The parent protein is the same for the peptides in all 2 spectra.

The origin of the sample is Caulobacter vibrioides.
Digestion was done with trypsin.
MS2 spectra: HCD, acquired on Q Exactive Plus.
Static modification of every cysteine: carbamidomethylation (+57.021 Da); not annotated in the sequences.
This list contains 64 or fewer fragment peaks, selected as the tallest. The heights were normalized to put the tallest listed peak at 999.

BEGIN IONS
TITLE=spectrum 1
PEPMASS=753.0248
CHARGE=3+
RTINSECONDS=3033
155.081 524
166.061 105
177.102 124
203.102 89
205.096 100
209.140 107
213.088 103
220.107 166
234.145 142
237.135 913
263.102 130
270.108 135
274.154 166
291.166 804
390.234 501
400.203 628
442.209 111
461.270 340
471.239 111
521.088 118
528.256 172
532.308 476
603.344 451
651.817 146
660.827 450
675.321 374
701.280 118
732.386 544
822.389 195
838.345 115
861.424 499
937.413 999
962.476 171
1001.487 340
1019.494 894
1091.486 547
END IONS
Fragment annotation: y2 at 234.145, y3 at 291.166, y4 at 390.234, y5 at 461.270, y6 at 532.308, y7 at 603.344, y8 at 732.386, y9 at 861.424, y10 at 962.476, y11 at 1019.494, y14^2+ at 660.827, b2 at 237.135, b3 at 400.203, b4 at 471.239, b5 at 528.256, b6 at 675.321, b7 at 822.389, b8 at 937.413, b10 at 1091.486, y11-H2O at 1001.487, y14-H2O^2+ at 651.817, a2 at 209.140, internal PG at 155.081, internal GF-CO at 177.102, internal GF at 205.096, internal DP at 213.088, internal FD at 263.102, internal DPG at 270.108
Possible sequences:
1. VHYAGFFDPGFGTEEAAAVGSK - 99%

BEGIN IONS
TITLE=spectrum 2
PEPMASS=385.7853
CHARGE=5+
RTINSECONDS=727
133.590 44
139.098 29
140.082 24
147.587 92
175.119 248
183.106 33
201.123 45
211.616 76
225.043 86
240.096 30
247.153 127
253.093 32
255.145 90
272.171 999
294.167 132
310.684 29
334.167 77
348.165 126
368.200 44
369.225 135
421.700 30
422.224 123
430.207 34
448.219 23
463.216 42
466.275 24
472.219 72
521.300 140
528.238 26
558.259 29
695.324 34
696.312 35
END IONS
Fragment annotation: y1 at 175.119, y2 at 272.171, y6 at 696.312, b2 at 294.167, b2^2+ at 147.587, b3^2+ at 183.106, b4 at 422.224, b4^2+ at 211.616, b5 at 521.300, b6^2+ at 310.684, b7^2+ at 368.200, y2-NH3 at 255.145, internal DH at 253.093
Possible sequences:
1. RHAGVVDLDHEDGHDPR - 99%

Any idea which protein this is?
2'-deoxycytidine 5'-triphosphate deaminase (CCNA_02320, A0A0H3C8S3).

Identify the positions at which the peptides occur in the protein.
RHAGVVDLDHEDGHDPR (195-211), VHYAGFFDPGFGTEEAAAVGSK (262-283).

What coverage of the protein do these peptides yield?
Sequence coverage: 39/341 residues, 11%.